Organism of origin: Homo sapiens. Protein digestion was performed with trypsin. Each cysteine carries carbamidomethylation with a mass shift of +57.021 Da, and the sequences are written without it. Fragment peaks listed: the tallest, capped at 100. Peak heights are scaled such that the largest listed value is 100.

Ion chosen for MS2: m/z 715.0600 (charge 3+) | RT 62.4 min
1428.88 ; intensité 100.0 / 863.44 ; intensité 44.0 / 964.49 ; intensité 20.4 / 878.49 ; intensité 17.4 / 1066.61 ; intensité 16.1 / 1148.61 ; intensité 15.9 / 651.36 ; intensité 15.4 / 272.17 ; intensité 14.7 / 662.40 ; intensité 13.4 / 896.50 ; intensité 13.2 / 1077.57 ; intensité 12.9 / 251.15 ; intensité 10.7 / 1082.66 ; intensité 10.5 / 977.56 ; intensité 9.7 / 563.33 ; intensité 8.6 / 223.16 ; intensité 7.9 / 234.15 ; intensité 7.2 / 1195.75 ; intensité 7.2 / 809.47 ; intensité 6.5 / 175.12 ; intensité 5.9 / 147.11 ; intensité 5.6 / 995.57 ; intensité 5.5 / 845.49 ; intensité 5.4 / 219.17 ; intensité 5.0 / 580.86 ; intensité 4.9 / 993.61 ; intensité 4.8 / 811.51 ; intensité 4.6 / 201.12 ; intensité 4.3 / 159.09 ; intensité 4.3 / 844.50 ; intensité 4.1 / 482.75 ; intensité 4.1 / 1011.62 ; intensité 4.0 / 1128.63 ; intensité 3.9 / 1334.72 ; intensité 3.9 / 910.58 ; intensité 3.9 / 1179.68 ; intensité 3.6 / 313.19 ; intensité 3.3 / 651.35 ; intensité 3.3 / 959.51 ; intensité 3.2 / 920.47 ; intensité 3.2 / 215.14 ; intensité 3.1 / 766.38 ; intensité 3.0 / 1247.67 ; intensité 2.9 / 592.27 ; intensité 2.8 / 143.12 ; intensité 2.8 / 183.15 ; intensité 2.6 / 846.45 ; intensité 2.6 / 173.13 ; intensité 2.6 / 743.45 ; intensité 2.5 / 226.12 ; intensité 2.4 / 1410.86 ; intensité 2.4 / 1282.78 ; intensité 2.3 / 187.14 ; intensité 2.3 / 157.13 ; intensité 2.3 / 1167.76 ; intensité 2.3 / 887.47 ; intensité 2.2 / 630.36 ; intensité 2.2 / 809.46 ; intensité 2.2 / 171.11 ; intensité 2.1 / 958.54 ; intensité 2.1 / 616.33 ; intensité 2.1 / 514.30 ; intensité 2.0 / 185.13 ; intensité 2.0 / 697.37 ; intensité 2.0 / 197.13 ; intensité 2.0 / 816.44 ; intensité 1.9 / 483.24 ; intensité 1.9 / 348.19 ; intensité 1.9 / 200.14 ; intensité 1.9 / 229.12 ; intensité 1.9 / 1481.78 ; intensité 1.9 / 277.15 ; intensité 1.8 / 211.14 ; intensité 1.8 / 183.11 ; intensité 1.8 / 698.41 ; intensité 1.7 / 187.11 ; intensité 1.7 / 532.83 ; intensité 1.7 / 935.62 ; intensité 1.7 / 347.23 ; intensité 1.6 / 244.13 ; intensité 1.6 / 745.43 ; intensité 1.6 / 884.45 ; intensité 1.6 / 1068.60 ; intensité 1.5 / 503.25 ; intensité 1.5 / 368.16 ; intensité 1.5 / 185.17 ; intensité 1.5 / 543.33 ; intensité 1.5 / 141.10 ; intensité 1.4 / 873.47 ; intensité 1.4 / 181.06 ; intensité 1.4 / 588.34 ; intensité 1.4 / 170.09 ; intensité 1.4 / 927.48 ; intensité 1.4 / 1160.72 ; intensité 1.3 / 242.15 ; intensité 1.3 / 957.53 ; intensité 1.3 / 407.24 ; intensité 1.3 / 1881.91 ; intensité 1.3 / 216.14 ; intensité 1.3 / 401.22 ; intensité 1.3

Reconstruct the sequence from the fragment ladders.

The precursor has m/z 715.0600 and charge 3+, which gives a neutral mass of 2142.158 Da.

y ladder (C-terminus first), start = water + proton (19.018):
y1 175.12: +156.10 = R
y2 272.17: +97.05 = P
y3 401.22: +129.05 = E
y4 514.30: +113.08 = L/I
y5 651.36: +137.06 = H
y6 766.38: +115.02 = D
y7 863.44: +97.06 = P
y8 964.49: +101.05 = T
y9 1077.57: +113.08 = L/I
y10 1148.61: +71.04 = A
y11 1247.67: +99.06 = V
y12 1334.72: +87.05 = S
y13 1481.78: +147.06 = F
Subtract the last y ion from the whole peptide (MH+): 661.39 = an unassigned stretch

Series: b; read from: N-terminus; start: a proton (1.007):
b2 251.15: +250.14 = a gap that fits H + L/I (order open)
b 407.24: +156.09 = a gap that fits R, or G + V (order open)
b 563.33: +156.09 = a gap that fits R, or G + V (order open)
b 662.40: +99.07 = V
b 809.46: +147.06 = F
b 896.50: +87.04 = S
b 995.57: +99.07 = V
b 1066.61: +71.04 = A
b 1179.68: +113.07 = L/I

So far the sequence reads [250.14][156.09][156.09]VFSVALTPDHLEPR, with masses in place of the unread parts. Mass does not tell L from I, so L stands for either.

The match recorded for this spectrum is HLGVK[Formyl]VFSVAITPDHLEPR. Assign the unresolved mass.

HL weighs 250.143, for the gap of 250.14.
GV weighs 156.090, for the gap of 156.09.
K[Formyl] weighs 156.090, for the gap of 156.09.
Whole peptide: calculated 2142.159 Da, measured 2142.158.

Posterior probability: 90%
Assigned peaks:
| m/z | ion |
|---|---|
| 175.12 | y1 |
| 272.17 | y2 |
| 401.22 | y3 |
| 514.30 | y4 |
| 651.36 | y5 |
| 766.38 | y6 |
| 863.44 | y7 |
| 964.49 | y8 |
| 482.75 | y8++ |
| 1077.57 | y9 |
| 1148.61 | y10 |
| 1247.67 | y11 |
| 1334.72 | y12 |
| 1481.78 | y13 |
| 251.15 | b2 |
| 407.24 | b4 |
| 563.33 | b5 |
| 662.40 | b6 |
| 809.46 | b7 |
| 896.50 | b8 |
| 995.57 | b9 |
| 1066.61 | b10 |
| 1179.68 | b11 |
| 878.49 | b8-H2O |
| 977.56 | b9-H2O |
| 223.16 | a2 |
| 143.12 | internal LG-CO |
| 157.13 | internal AI-CO |
| 171.11 | internal LG |
| 185.13 | internal AI |
| 187.11 | internal SV |
| 187.14 | internal IT-CO |
| 197.13 | internal IT-H2O |
| 215.14 | internal IT |
| 313.19 | internal GVK[Formyl] |
| 592.27 | internal PDHLE |